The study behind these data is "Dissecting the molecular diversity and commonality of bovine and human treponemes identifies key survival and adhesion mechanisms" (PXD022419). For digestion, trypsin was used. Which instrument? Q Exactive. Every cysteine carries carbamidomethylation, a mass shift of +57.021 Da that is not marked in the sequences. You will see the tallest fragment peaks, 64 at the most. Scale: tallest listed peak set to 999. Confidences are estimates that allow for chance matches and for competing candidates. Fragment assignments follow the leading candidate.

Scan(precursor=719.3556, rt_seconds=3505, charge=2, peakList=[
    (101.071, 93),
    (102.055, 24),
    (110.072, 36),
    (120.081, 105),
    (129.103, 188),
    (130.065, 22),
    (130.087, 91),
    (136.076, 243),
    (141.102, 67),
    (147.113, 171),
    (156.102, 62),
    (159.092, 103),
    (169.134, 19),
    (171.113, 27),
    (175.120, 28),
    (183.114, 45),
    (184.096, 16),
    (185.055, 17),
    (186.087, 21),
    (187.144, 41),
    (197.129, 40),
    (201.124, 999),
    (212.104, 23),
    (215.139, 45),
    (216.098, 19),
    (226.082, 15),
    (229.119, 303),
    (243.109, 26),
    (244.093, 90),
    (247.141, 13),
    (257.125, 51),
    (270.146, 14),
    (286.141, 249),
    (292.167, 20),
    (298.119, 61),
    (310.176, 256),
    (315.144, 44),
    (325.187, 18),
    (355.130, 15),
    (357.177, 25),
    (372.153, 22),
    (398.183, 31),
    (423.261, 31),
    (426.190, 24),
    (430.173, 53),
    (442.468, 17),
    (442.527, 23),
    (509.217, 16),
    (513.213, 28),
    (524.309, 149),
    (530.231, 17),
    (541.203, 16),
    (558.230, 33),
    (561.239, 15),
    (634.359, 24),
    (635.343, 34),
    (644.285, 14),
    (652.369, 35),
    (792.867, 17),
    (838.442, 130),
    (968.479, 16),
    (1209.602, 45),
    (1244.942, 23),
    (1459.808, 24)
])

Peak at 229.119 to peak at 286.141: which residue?
The spacing comes out at 57.022. That corresponds to glycine (G), residue mass 57.021.

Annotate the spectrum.
101.071 (immonium Q) | 102.055 (immonium E) | 129.103 (y1-H2O) | 130.087 (y1-NH3) | 136.076 (immonium Y) | 147.113 (y1) | 159.092 (immonium W) | 171.113 (internal LG) | 186.087 (internal AN) | 187.144 (internal TL-CO) | 197.129 (internal TL-H2O) | 201.124 (a2) | 215.139 (internal TL) | 216.098 (internal NE-CO) | 226.082 (internal NE-H2O) | 229.119 (b2) | 243.109 (internal GAN) | 244.093 (internal NE) | 286.141 (b3) | 292.167 (y2-H2O) | 310.176 (y2) | 315.144 (internal WQ) | 357.177 (b4) | 372.153 (internal GANE) | 423.261 (y3) | 430.173 (internal NEW) | 524.309 (y4) | 558.230 (internal NEWQ) | 634.359 (y5-H2O) | 635.343 (y5-NH3) | 652.369 (y5) | 838.442 (y6) | 1209.602 (y10)

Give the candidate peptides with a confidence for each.
DLGANEWQTLYK, 0.99

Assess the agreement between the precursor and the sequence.
The calculated m/z equals 719.3541; accordingly, the error equals +2.1 ppm.

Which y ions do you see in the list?
y1, y2, y3, y4, y5, y6 and y10.

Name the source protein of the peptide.
ABC transporter permease (FUT82_00680, A0A0B7GU17, Treponema phagedenis), residues 215 to 226.

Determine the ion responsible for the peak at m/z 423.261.
m/z 423.261 is labelled y3, which refers to the last 3 residues (LYK), charge 1+.